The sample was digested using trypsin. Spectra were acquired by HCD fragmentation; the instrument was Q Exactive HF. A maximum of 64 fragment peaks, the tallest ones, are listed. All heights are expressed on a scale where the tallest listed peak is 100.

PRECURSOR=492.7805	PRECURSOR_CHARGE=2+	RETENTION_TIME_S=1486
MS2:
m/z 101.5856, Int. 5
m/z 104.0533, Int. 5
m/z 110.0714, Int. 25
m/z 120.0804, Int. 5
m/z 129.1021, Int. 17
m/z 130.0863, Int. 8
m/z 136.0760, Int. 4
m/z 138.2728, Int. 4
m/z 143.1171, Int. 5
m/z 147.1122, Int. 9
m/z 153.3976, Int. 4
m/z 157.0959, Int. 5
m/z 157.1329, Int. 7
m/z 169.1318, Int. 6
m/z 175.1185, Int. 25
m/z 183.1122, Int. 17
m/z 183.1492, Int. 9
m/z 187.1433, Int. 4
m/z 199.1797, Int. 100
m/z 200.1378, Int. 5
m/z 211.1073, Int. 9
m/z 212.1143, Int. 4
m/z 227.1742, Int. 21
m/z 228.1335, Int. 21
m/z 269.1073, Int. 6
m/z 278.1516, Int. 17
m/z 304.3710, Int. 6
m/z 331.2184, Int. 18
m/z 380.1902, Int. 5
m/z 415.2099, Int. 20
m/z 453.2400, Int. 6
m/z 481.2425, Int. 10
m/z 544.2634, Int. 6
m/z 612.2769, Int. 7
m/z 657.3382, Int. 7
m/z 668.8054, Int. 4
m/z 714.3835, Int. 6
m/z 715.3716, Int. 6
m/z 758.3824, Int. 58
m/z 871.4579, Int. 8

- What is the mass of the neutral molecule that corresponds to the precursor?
  Using (m/z − 1.00728) × 2, the mass is 983.546 Da.

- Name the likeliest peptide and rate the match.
    IITLEHMK - 99%

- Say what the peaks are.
  104.0533 is imm(M) | 110.0714 is imm(H) | 129.1021 is y1-H2O+ | 130.0863 is y1-NH3+ | 147.1122 is y1+ | 199.1797 is a2+ | 227.1742 is b2+ | 269.1073 is internal HM | 278.1516 is y2+ | 380.1902 is internal LEH | 415.2099 is y3+ | 657.3382 is y5+ | 758.3824 is y6+ | 871.4579 is y7+

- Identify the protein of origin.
  Adenosylhomocysteinase (PCOR1329_LOCUS54907, A0ABN9V9R9, Prorocentrum cordatum), residues 322 to 329; it is shared, with other genes numbering 10.

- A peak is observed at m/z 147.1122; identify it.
  Assignment for m/z 147.1122: y1+, i.e. the last residue (K), charge 1+.